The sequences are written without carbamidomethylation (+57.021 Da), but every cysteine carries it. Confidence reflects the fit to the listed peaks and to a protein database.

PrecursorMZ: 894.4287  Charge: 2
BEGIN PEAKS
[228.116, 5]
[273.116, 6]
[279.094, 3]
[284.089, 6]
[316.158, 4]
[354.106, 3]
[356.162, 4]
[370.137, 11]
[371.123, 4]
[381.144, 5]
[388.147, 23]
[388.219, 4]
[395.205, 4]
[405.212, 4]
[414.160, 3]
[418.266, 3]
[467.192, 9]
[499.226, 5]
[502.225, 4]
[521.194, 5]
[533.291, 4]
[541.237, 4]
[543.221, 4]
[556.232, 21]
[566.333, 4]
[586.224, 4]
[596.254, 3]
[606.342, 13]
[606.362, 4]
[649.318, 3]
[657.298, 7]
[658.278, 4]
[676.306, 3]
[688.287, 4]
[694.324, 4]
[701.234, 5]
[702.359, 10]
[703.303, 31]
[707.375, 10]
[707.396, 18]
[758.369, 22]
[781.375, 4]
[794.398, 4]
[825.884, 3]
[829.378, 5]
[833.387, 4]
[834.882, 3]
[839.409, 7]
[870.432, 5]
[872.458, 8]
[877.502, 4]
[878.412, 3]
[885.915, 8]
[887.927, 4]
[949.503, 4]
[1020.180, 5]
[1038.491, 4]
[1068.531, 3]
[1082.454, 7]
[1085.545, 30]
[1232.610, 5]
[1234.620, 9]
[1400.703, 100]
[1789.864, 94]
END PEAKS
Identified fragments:
| m/z | ion |
|---|---|
| 273.116 | b3 |
| 370.137 | b4-18 |
| 371.123 | b4-17 |
| 388.147 | b4 |
| 418.266 | y4 |
| 467.192 | b5-18 |
| 556.232 | b6 |
| 606.342 | y6 |
| 703.303 | b7 |
| 707.396 | y7 |
| 758.369 | y14^2+ |
| 885.915 | prec-17^2+ |
| 1068.531 | y10-17 |
| 1085.545 | y10 |
| 1232.610 | y11 |
| 1400.703 | y13 |
Candidates:
1) NSADPAFSQYTSTGTLK (confidence 0.90)
Elemental formula: C77H118N20O29
Calculated mass: 1786.8374 Da
Error: +3.1 ppm
Bond coverage: 7 of 16
From protein: Hypothetical lipoprotein (Fjoh_2310, A5FHI9)
Protein positions: 210-226

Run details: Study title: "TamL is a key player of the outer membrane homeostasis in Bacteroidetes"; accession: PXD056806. The biological source of the sample is Flavobacterium johnsoniae. Experimental condition: medium: CYE medium. The digest was prepared with trypsin. Data acquired on timsTOF Pro.